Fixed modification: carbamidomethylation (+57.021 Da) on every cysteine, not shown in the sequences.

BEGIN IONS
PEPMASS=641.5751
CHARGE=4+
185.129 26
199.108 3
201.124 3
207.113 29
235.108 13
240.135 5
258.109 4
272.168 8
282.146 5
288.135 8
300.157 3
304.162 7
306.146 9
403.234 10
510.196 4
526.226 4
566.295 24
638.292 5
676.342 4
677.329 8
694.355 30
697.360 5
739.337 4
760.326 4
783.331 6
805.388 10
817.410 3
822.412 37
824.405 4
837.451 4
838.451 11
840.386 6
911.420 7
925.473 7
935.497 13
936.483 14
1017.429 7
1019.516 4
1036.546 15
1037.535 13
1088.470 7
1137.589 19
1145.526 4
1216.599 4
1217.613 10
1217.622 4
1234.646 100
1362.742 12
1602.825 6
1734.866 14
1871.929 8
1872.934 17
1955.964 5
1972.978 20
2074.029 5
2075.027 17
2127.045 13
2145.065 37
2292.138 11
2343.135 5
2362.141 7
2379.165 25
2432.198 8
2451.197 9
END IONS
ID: IASFATTHDQEKPTTLQQYVER
Est. probability: 99%
PTMs: none
Calculated monoisotopic mass: 2562.2714 Da
Precursor mass error: -0.1 ppm
Explained intensity: 76%
Bonds covered: 18 of 21
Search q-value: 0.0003
From protein: Chaperone protein HtpG (htpG, A0ABY3Z9B6)
Taxon: Streptomyces rimosus
Matched peaks: 304.162 = y2; 403.234 = y3; 566.295 = y4; 694.355 = y5; 822.412 = y6; 935.497 = y7; 1036.546 = y8; 1137.589 = y9; 1234.646 = y10; 1362.742 = y11; 1734.866 = y14; 1871.929 = y15; 1972.978 = y16; 2074.029 = y17; 2145.065 = y18; 2292.138 = y19; 2379.165 = y20; 817.410 = y21³⁺; 185.129 = b2; 676.342 = y5-H2O; 677.329 = y5-NH3; 805.388 = y6-NH3; 1019.516 = y8-NH3; 1217.613 = y10-NH3; 1602.825 = y13-NH3; 1955.964 = y16-NH3; 2127.045 = y18-H2O; 2362.141 = y20-NH3; 2432.198 = y21-H2O; 1216.599 = y21-H2O²⁺; 199.108 = internal-PT; 207.113 = internal-SF-CO; 235.108 = internal-SF; 258.109 = internal-QE; 282.146 = internal-PTT-H2O; 288.135 = internal-ASF-H2O; 300.157 = internal-PTT; 306.146 = internal-ASF; 510.196 = internal-HDQE

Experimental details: The sample was obtained from Streptomyces rimosus subsp. rimosus. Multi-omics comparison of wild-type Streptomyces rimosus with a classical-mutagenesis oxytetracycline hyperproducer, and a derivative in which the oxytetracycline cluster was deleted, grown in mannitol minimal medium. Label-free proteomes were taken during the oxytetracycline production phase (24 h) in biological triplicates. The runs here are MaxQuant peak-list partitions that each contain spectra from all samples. Conditions of this sample: material: cells. The protease here was trypsin. Tandem mass spectra were obtained on Q Exactive HF. These are deconvoluted peaks, so an ion of higher charge, the precursor included, can appear at its 1+ m/z.